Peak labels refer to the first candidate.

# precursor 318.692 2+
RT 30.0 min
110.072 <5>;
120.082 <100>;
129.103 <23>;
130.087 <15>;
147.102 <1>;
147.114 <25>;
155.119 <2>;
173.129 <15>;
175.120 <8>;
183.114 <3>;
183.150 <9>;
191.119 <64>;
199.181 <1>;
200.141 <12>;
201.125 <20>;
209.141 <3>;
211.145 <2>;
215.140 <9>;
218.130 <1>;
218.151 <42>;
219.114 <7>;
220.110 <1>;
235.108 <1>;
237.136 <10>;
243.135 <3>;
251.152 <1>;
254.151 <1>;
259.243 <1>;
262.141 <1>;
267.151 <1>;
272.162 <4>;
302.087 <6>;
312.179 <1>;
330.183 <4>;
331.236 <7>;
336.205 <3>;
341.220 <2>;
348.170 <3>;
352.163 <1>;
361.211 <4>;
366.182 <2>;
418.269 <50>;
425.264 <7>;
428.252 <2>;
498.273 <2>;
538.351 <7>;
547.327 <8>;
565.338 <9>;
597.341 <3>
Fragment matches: y1 (147.114), y2 (218.151), y3 (331.236), y4 (418.269), y5 (565.338), b2 (219.114), y1-H2O (129.103), y1-NH3 (130.087), y2-H2O (200.141), y2-NH3 (201.125), y5-H2O (547.327), a2 (191.119), internal FS (235.108), internal SLA-H2O (254.151), internal SLA (272.162), imm. F (120.082)
Assignment: AFSLAK
Assignment confidence: 99%
Chemical formula: C30H49N7O8
Theoretical neutral mass: 635.3643 Da
Share of listed intensity explained: 76%
Bond coverage: 5 of 5
Observed mass: 635.369 Da

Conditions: Organism: Homo sapiens. Peptides were produced with trypsin as the protease. Fragmentation | HCD.